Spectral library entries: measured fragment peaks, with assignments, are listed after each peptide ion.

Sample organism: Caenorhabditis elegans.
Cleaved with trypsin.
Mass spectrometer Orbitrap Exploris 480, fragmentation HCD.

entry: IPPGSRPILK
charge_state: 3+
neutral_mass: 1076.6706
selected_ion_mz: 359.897
mz_values: [120.080,126.054,129.102,130.086,136.075,147.076,147.112,148.075,157.133,159.111,175.118,183.148,197.128,199.107,200.139,201.122,207.112,211.142,217.135,235.106,243.654,243.685,260.195,261.971,288.202,290.679,304.679,308.159,322.201,337.534,342.181,349.004,351.201,373.526,377.200,379.194,389.249,398.212,418.753,422.241,425.760,432.069,434.272,444.084,448.256,452.595,469.272,472.594,478.597,481.104,482.798,486.300,487.107,487.600,488.277,489.282,490.279,496.111,608.353,613.365,721.434,770.482,867.541,868.524]
intensity_values: [21,5,45,21,71,6,31,5,6,5,23,11,6,5,12,9,76,7,5,8,69,5,10,8,8,7,6,5,26,10,6,7,10,7,4,9,19,5,4,15,4,5,69,8,6,6,5,8,13,5,21,100,25,36,5,8,21,20,8,6,9,14,14,5]
ion: [null,null,"y1-H2O","y1-NH3",null,null,"y1",null,null,null,null,"a2",null,null,null,null,null,"b2",null,null,null,null,"y2",null,null,null,"b6++",null,"y9+++",null,null,null,null,null,null,null,null,"int(PGSR)",null,null,"y8-NH3++",null,"y8++",null,null,null,null,null,null,null,"y9++",null,null,null,null,null,null,null,"b6",null,null,"y7","y8",null]
Posterior probability: 0.99

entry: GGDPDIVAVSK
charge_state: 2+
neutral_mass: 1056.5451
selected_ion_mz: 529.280
mz_values: [120.080,129.102,130.085,136.075,138.065,141.101,147.112,155.080,158.092,169.132,171.111,173.055,175.118,183.148,185.056,185.091,201.123,202.081,209.138,213.085,213.159,216.134,230.076,233.128,234.143,235.116,237.134,272.171,280.115,301.150,301.185,326.170,328.112,333.210,343.030,357.212,399.226,404.248,409.227,414.743,425.239,428.696,454.738,496.276,499.209,503.316,510.267,511.279,519.758,593.789,595.345,616.402,646.295,657.347,694.322,731.425,773.369,820.469,828.478,919.521,943.490,987.476]
intensity_values: [13,14,8,4,2,2,16,3,11,3,3,5,9,3,3,15,2,3,6,28,3,4,21,3,27,4,4,6,2,2,15,13,5,12,2,2,5,22,3,100,4,4,7,14,2,25,5,6,3,3,7,23,6,4,3,34,3,3,39,3,3,4]
ion: [null,"y1-H2O","y1-NH3",null,null,null,"y1",null,null,null,"int(VA)","int(GD)",null,null,null,"int(DP-CO)",null,"a3",null,"int(DP)","int(IV)","y2-H2O","b3",null,"y2",null,null,null,null,null,null,"int(PDI)","int(DPD)","y3",null,"y7-H2O++",null,"y4",null,"y8++","int(PDIV)",null,null,"int(PDIVA)",null,"y5",null,null,null,null,"int(PDIVAV)","y6",null,null,null,"y7",null,null,"y8",null,null,null]
Posterior probability: 0.99

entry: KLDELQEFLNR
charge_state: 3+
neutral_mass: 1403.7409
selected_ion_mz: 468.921
mz_values: [120.080,129.101,158.093,159.090,166.191,170.059,175.118,179.598,289.159,312.342,361.197,402.245,476.232,486.252,549.312,584.052,616.366,678.353,680.383,789.390,1359.526]
intensity_values: [100,22,14,17,12,22,28,12,24,14,19,41,15,32,37,13,26,50,13,17,14]
ion: ["immonium F",null,"y1-NH3",null,null,null,"y1",null,"y2",null,null,"y3",null,"b4","y4",null,null,"y5",null,"y6-NH3",null]
Posterior probability: 0.99